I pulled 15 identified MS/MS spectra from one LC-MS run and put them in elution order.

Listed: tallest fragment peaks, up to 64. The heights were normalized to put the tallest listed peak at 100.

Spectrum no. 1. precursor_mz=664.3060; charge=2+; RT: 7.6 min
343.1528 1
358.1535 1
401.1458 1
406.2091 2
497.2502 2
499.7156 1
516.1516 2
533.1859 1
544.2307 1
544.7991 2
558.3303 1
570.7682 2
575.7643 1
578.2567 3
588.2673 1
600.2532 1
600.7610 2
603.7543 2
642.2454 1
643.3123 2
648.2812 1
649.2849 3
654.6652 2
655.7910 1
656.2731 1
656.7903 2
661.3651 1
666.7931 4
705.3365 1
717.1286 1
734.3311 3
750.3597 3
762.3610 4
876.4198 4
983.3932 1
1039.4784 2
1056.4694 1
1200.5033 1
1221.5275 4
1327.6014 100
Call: KC(+57.02)YNLASNSDR
Probability: 0.90
Competing matches: none found
Matched intensity: 71%
Interpreted peaks:
578.2567 y5
600.2532 y10²⁺
649.2849 y6
655.7910 parent-NH3²⁺
750.3597 b6
762.3610 y7
876.4198 y8
1039.4784 y9
1327.6014 parent

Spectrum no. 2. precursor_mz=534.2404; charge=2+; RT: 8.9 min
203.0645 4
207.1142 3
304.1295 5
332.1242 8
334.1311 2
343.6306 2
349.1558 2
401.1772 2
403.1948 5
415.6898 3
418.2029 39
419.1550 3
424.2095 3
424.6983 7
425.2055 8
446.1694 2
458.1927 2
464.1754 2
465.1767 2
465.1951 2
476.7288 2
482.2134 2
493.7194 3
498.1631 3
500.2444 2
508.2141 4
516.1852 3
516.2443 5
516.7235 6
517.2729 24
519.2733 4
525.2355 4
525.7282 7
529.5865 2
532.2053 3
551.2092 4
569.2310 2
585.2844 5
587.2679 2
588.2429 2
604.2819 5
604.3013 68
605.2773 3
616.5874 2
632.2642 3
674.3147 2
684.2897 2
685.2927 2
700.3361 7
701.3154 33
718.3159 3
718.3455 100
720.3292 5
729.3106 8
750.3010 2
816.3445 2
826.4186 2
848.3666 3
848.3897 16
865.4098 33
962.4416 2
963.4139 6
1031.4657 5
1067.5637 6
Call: DSFNSVNER
Probability: 0.99
Competing matches: none found
Matched intensity: 73%
Interpreted peaks:
203.0645 b2
332.1242 b3-H2O
401.1772 y3-NH3
418.2029 y3
424.2095 y7-H2O²⁺
424.6983 y7-NH3²⁺
446.1694 b4-H2O
464.1754 b4
476.7288 y8²⁺
500.2444 y4-NH3
517.2729 y4
525.2355 parent-H2O²⁺
525.7282 parent-NH3²⁺
551.2092 b5
587.2679 y5-NH3
604.3013 y5
632.2642 b6-H2O
700.3361 y6-H2O
701.3154 y6-NH3
718.3455 y6
848.3897 y7-NH3
865.4098 y7

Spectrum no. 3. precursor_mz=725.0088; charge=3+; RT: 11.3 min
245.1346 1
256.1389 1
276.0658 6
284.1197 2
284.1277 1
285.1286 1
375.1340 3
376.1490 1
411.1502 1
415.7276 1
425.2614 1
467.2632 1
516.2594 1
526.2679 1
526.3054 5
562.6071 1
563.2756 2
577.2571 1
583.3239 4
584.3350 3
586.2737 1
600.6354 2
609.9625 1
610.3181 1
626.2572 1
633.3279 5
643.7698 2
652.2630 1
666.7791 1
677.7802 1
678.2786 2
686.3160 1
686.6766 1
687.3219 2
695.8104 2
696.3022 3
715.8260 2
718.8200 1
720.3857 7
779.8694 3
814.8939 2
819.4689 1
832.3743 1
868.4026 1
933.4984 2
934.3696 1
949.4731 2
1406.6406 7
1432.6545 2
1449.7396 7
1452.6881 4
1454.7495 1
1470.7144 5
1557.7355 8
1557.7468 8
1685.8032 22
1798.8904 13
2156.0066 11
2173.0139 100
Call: DC(+57.02)VLGASHDDAVNVHGTHLR
Probability: 0.99
Competing matches: none found
Matched intensity: 70%
Interpreted peaks:
276.0658 b2
375.1340 b3
425.2614 y3
467.2632 y8²⁺
526.3054 y4
583.3239 y5
633.3279 y18³⁺
677.7802 b13²⁺
678.2786 b13²⁺ M+1
718.8200 b14-NH3²⁺
720.3857 y6
814.8939 y15²⁺
819.4689 y7
933.4984 y8
949.4731 y18²⁺
1452.6881 y13-H2O
1470.7144 y13
1557.7468 y14
1685.8032 y16
1798.8904 y17
2173.0139 parent

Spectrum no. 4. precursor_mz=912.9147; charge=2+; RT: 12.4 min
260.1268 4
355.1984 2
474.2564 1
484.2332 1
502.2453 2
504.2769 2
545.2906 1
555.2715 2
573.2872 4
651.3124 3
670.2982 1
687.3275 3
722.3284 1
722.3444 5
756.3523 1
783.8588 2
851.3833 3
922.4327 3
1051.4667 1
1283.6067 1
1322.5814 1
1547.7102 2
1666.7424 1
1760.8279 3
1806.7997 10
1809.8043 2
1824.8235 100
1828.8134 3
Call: TGTLEANSEAEAM(+15.99)ESIR
Probability: 0.99
Competing matches: none found
Matched intensity: 86%
Interpreted peaks:
260.1268 b3
355.1984 b4-H2O
474.2564 a5
484.2332 b5-H2O
502.2453 b5
504.2769 y4
545.2906 a6
555.2715 b6-H2O
573.2872 b6
651.3124 y5
670.2982 b7-NH3
687.3275 b7
722.3444 y6
756.3523 b8-H2O
851.3833 y7
922.4327 y8
1051.4667 y9
1547.7102 y14-H2O
1666.7424 y15
1824.8235 parent

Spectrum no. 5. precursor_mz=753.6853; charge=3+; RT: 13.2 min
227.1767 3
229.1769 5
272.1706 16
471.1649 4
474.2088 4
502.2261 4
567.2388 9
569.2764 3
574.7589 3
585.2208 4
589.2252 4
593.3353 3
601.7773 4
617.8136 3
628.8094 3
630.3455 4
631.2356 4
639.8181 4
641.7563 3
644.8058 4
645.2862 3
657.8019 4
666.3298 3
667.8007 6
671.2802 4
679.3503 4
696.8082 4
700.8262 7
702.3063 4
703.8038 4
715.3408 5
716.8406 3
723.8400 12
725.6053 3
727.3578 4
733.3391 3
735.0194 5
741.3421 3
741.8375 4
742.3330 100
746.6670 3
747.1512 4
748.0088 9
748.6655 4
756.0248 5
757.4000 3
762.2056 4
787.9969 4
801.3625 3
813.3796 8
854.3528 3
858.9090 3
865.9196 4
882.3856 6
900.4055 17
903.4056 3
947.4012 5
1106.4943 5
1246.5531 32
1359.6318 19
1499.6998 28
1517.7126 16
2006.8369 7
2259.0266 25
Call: VKEETAEC(+57.02)GEILSAPEEDPR
Probability: 0.90
Competing matches: none found
Matched intensity: 64%
Interpreted peaks:
227.1767 int(IL)
272.1706 y2
474.2088 b8²⁺
567.2388 b10²⁺
645.2862 y5
715.3408 b13-NH3²⁺
723.8400 b13²⁺
742.3330 y6
748.0088 parent-NH3³⁺
801.3625 y14²⁺
813.3796 y7
882.3856 y8-H2O
900.4055 y8
947.4012 b8
1246.5531 b11
1359.6318 b12
1499.6998 b14-H2O
1517.7126 b14
2259.0266 parent

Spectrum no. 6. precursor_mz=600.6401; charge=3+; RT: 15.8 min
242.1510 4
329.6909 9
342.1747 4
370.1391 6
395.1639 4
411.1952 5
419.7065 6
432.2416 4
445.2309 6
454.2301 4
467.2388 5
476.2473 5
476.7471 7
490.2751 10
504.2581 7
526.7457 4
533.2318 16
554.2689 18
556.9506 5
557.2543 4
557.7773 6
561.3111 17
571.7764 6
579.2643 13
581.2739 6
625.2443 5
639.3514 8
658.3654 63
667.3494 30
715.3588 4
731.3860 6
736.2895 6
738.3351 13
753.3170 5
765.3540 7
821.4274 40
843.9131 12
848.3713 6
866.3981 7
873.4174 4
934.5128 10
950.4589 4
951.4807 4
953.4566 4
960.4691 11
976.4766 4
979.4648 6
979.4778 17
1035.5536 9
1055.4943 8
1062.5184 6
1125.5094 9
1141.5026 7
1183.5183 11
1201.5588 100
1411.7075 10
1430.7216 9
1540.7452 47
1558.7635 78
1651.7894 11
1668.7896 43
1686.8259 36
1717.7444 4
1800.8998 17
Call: IQEQEHTLYPAMIAR
Probability: 0.99
Competing matches: none found
Matched intensity: 53%
Interpreted peaks:
242.1510 b2
329.6909 y6²⁺
395.1639 int(QEH)
490.2751 y4
561.3111 y5
571.7764 b9²⁺
658.3654 y6
715.3588 y12²⁺
765.3540 b6
821.4274 y7
843.9131 y14²⁺
848.3713 b7-H2O
866.3981 b7
934.5128 y8
951.4807 a8
979.4778 b8
1035.5536 y9
1125.5094 b9-NH3
1411.7075 y12-H2O
1540.7452 y13-H2O
1558.7635 y13
1668.7896 y14-H2O
1686.8259 y14

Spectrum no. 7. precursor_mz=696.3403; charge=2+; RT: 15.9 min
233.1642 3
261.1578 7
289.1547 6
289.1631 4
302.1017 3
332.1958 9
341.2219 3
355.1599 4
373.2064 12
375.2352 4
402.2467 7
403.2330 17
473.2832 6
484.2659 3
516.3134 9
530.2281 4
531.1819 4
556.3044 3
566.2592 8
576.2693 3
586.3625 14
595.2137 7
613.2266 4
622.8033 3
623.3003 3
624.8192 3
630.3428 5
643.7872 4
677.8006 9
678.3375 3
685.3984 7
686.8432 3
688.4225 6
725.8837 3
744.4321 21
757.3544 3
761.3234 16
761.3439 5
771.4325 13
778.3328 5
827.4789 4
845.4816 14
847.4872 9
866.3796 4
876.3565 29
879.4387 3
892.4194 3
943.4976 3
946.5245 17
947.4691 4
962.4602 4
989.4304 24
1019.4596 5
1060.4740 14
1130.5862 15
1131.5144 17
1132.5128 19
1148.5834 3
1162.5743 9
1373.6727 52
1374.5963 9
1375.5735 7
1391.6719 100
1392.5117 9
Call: FLAALDGESDPEK
Probability: 0.90
Competing matches: none found
Matched intensity: 31%
Interpreted peaks:
233.1642 a2
261.1578 b2
332.1958 b3
373.2064 y3
375.2352 a4
403.2330 b4
516.3134 b5
566.2592 y11²⁺
622.8033 y12²⁺
623.3003 y12²⁺ M+1
761.3234 y7
876.3565 y8
989.4304 y9
1019.4596 b10
1060.4740 y10
1131.5144 y11
1132.5128 y11 M+1

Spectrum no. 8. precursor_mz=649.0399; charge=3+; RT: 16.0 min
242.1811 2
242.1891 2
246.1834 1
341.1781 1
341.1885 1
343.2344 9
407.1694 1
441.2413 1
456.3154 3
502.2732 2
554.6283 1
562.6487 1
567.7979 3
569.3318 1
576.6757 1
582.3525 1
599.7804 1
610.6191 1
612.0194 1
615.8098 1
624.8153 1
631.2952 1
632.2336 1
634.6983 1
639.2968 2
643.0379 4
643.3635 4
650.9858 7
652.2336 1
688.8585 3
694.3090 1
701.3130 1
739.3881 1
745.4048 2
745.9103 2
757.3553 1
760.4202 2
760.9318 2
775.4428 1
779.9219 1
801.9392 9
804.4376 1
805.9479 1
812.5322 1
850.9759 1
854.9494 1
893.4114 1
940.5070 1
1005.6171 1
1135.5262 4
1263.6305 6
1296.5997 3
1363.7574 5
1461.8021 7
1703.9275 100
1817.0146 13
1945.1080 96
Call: KLPSGVTQEGHEIILPVK
Probability: 0.99
Competing matches: none found
Matched intensity: 81%
Interpreted peaks:
242.1891 b2
246.1834 y2
343.2344 y3
456.3154 y4
567.7979 b11²⁺
582.3525 b6
643.0379 parent-H2O³⁺
643.3635 parent-NH3³⁺
688.8585 b13²⁺
745.4048 b14²⁺
745.9103 b14²⁺ M+1
760.4202 y14²⁺
801.9392 b15²⁺
940.5070 b9
1005.6171 y9
1263.6305 b12
1363.7574 y12
1703.9275 y16
1817.0146 y17
1945.1080 parent

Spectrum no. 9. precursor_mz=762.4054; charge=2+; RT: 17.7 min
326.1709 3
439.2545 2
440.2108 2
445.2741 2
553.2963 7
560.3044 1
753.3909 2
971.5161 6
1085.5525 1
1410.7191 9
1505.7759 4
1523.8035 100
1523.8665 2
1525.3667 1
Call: LPDLNPNTVDALNK
Probability: 0.90
Competing matches: none found
Matched intensity: 95%
Interpreted peaks:
326.1709 b3
439.2545 b4
440.2108 int(PDLN)
445.2741 y4
553.2963 b5
560.3044 y5
753.3909 parent-H2O²⁺
971.5161 y9
1085.5525 y10
1410.7191 y13
1523.8035 parent

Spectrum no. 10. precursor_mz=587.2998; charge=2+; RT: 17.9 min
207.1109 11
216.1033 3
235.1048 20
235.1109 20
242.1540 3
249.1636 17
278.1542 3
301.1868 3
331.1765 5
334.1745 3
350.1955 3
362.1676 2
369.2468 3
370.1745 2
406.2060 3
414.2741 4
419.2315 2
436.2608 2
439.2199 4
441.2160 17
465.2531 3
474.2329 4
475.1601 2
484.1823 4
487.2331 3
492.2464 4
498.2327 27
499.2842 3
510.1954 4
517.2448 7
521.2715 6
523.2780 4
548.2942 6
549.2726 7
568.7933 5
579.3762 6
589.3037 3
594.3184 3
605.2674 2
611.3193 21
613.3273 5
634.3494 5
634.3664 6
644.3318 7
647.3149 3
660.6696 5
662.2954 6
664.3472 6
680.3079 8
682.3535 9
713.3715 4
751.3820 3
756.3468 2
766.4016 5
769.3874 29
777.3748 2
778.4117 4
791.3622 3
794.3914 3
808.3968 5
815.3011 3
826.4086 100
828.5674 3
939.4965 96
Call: AYLGSALGYMK
Probability: 0.99
Competing matches: none found
Matched intensity: 61%
Interpreted peaks:
207.1109 a2
235.1048 b2
278.1542 y2
334.1745 int(YLG)
441.2160 y3
474.2329 b5-H2O
492.2464 b5
498.2327 y4
611.3193 y5
682.3535 y6
751.3820 y7-H2O
769.3874 y7
808.3968 y8-H2O
826.4086 y8
939.4965 y9

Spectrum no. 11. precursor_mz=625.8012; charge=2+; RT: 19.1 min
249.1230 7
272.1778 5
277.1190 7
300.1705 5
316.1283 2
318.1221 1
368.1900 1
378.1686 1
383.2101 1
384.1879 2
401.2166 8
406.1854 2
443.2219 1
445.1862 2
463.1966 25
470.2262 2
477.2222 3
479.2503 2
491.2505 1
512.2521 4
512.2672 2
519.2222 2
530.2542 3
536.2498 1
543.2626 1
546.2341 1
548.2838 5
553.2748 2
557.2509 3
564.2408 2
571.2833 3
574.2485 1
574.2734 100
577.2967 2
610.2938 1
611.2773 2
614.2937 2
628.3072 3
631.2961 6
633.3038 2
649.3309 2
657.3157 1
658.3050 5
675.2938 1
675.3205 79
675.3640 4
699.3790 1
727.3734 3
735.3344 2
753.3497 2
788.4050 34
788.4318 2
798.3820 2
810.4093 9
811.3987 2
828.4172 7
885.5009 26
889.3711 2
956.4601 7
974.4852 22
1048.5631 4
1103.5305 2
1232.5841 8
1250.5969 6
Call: FEWLTPAAC(+57.02)R
Probability: 0.99
Competing matches: none found
Matched intensity: 67%
Interpreted peaks:
249.1230 a2
277.1190 b2
300.1705 int(WL)
316.1283 int(EW)
318.1221 y2-NH3
401.2166 int(WLT)
406.1854 y3
445.1862 b3-H2O
463.1966 b3
477.2222 y4
543.2626 y9-H2O²⁺
557.2509 y5-NH3
574.2734 y5
657.3157 y6-H2O
675.3205 y6
788.4050 y7
974.4852 y8
1103.5305 y9
1250.5969 parent
Probably mixed in: SQGGIQGVTYPIVSDINK, charge 3, m/z 626.00; its peaks: b5 443.2219, b6 571.2833, b7 628.3072, y6 675.3640, b8 727.3734, b9 828.4172, y8 885.5009, y9 1048.5631

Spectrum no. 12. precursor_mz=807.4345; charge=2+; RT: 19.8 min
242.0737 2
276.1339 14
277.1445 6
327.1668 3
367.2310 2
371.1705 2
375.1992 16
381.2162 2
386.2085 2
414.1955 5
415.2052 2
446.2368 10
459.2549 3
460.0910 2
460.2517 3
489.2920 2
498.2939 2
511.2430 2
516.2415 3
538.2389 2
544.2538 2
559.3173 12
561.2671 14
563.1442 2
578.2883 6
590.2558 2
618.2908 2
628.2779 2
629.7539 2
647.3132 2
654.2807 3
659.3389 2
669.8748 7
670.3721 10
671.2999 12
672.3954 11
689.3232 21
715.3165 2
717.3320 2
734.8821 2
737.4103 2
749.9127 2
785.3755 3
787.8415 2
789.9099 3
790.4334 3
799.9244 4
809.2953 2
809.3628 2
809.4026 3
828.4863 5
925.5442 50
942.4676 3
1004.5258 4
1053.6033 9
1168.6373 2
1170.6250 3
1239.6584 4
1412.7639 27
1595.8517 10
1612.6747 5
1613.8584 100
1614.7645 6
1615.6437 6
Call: FQVADQPGVIAEIAR
Probability: 0.99
Competing matches: none found
Matched intensity: 64%
Interpreted peaks:
276.1339 b2
367.2310 int(PGVI)
375.1992 b3
414.1955 int(QVAD)
446.2368 b4
559.3173 y5
561.2671 b5
669.8748 y13²⁺
670.3721 y13²⁺ M+1
672.3954 y6
689.3232 b6
828.4863 y8
925.5442 y9
942.4676 b9
1053.6033 y10
1168.6373 y11
1239.6584 y12
1613.8584 parent

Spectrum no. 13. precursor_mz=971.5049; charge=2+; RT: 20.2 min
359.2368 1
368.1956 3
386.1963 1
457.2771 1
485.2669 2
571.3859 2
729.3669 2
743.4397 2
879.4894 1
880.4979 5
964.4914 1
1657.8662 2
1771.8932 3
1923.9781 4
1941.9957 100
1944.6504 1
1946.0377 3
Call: GINTVDSFDIHGDIVALR
Probability: 0.90
Competing matches: none found
Matched intensity: 92%
Interpreted peaks:
359.2368 y3
368.1956 b4-H2O
386.1963 b4
485.2669 b5
571.3859 y5
729.3669 y13²⁺
743.4397 y7
880.4979 y8
1657.8662 y15
1771.8932 y16
1941.9957 parent

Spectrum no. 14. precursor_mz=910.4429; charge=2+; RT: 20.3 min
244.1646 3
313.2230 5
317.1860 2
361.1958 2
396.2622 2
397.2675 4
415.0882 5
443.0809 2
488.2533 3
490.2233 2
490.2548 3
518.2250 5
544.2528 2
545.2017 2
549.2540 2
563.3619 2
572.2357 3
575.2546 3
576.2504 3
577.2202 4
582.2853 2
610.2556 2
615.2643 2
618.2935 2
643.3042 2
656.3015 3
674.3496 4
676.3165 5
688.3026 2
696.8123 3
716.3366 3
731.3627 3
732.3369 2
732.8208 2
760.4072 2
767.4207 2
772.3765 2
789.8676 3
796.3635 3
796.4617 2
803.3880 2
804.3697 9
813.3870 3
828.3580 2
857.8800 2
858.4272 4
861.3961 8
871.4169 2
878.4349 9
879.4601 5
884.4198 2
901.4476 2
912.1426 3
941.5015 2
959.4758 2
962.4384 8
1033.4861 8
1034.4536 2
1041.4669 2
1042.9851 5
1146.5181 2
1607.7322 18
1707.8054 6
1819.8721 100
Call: LVGAM(+15.99)GELATMEEDLPK
Probability: 0.90
Competing matches: none found
Matched intensity: 53%
Interpreted peaks:
244.1646 y2
488.2533 b5
656.3015 b7-H2O
804.3697 y15²⁺
858.4272 b9
861.3961 y7
901.4476 parent-H2O²⁺
959.4758 b10
962.4384 y8
1033.4861 y9
1607.7322 y15
1819.8721 parent

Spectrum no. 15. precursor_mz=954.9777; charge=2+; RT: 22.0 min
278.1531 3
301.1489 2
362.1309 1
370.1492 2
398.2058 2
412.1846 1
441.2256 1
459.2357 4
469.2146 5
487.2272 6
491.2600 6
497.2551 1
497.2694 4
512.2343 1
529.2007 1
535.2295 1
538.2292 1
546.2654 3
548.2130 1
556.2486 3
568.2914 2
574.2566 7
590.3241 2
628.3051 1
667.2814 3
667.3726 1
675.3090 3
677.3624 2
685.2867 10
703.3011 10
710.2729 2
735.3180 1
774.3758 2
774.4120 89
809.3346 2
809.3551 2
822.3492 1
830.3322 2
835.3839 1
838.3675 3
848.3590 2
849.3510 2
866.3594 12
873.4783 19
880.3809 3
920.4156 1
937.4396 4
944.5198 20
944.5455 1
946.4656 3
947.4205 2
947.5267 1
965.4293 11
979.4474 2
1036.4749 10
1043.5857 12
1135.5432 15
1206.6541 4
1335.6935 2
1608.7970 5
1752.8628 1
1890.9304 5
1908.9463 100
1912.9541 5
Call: GVGSWSEYVAVPSVNVMK
Probability: 0.99
Competing matches: none found
Matched intensity: 87%
Interpreted peaks:
278.1531 y2
301.1489 b4
459.2357 a5
469.2146 b5-H2O
487.2272 b5
491.2600 y4
497.2694 int(PSVNV)
546.2654 a6
556.2486 b6-H2O
574.2566 b6
590.3241 y5
628.3051 int(PSVNVM)
675.3090 a7
677.3624 y6
685.2867 b7-H2O
703.3011 b7
774.4120 y7
838.3675 a8
848.3590 b8-H2O
866.3594 b8
873.4783 y8
937.4396 a9
944.5198 y9
946.4656 parent-NH3²⁺
947.4205 b9-H2O
965.4293 b9
1036.4749 b10
1043.5857 y10
1135.5432 b11
1206.6541 y11
1335.6935 y12
1608.7970 y14
1752.8628 y16
1908.9463 parent

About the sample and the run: The sample was obtained from Akkermansia muciniphila ATCC BAA-835. The sample: strain: ATCC BAA-835; treatment: monoculture; medium: BHI base medium; material: cell pellet; time: 24 h. Proteins were proteolysed with trypsin. MS used: timsTOF Pro.